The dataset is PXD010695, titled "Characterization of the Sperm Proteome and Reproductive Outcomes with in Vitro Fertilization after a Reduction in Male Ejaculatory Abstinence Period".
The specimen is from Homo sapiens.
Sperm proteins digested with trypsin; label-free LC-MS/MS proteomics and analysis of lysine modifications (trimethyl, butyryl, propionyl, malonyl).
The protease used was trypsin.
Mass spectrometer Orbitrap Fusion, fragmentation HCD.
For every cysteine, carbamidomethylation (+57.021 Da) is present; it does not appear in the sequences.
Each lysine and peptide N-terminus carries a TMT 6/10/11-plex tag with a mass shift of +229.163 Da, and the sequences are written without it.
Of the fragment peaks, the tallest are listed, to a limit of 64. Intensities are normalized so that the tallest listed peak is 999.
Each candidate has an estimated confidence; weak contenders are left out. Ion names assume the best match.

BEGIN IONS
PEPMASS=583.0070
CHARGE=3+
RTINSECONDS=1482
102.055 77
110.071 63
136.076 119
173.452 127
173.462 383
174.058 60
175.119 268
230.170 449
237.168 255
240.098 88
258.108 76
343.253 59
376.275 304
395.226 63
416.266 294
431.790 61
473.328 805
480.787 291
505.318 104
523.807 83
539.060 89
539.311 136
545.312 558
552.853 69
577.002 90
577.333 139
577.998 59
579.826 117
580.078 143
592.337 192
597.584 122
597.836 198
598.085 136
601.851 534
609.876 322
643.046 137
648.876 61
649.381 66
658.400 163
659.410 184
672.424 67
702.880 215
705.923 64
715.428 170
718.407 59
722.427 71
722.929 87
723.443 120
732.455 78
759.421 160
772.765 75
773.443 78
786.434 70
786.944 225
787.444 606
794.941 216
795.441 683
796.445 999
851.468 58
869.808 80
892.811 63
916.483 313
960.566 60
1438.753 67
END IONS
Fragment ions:
102.055	Imm-E
175.119	y1
230.170	intact tag
343.253	b1
416.266	y5 2+
480.787	y6 2+
545.312	b3
577.002	precursor-H2O 3+
577.333	precursor-NH3 3+
601.851	y8 2+
658.400	b4
702.880	y10 2+
715.428	y4-NH3
722.427	b9 2+
722.929	b9 2+ 13C
732.455	y4
786.944	b10 2+
787.444	b5
916.483	b6
960.566	y6
What it could be:
* LSDLEEVAKER | 99%
Precursor error: +3.6 ppm | Explained intensity: 39% | Bond coverage: 8 of 10 | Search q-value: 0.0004 | Residues the ladder does not order: S2-D3, A8-K9